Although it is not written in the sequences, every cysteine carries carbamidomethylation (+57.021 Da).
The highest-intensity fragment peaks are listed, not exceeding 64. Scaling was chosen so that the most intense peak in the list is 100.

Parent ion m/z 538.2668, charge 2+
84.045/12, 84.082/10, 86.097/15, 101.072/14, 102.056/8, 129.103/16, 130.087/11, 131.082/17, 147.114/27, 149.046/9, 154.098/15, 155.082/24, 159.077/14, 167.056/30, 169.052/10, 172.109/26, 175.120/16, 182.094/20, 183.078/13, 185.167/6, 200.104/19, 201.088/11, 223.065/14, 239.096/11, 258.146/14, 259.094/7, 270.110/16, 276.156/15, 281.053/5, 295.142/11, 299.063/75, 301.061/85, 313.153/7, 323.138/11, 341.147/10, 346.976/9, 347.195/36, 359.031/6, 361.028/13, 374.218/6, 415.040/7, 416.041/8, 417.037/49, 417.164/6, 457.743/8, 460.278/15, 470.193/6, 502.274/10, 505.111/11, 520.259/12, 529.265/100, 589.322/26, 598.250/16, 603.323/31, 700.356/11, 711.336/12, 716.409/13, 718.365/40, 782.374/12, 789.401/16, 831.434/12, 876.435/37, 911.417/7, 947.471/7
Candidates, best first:
  QASAEEIAEK | 99%
Mods: none
Molecular formula: C44H74N12O19
Calculated mass: 1074.5193 Da
Share of listed intensity explained: 55%
Stretches of unproven order: none
What each peak is: y1 147.114 | y2 276.156 | y3 347.195 | y4 460.278 | y5 589.322 | y6 718.365 | y7 789.401 | y8 876.435 | y9 947.471 | b2 200.104 | y1-H2O 129.103 | y1-NH3 130.087 | y2-H2O 258.146 | y6-H2O 700.356 | b2-H2O 182.094 | b2-NH3 183.078 | b3-NH3 270.110 | b4-NH3 341.147 | b5-NH3 470.193 | b6-H2O 598.250 | b7-H2O 711.336 | b8-H2O 782.374 | b9-H2O 911.417 | a1 101.072 | a2 172.109 | precursor-H2O++ 529.265 | internal-AS-CO 131.082 | internal-AS 159.077 | internal-AE 201.088 | internal-EE 259.094 | internal-SAEE 417.164 | E-H2O immonium 84.045 | K-NH3 immonium 84.082 | L/I immonium 86.097 | E immonium 102.056
Apparently also in the isolation window: GSTDLTQAQR, 2+, precursor 538.77. Ions: y1 175.120 | y3 374.218 | y4 502.274 | y5 603.323 | y6 716.409 | y7 831.434

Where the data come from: Protein cleavage by trypsin. For these measurements the instrument was Q Exactive.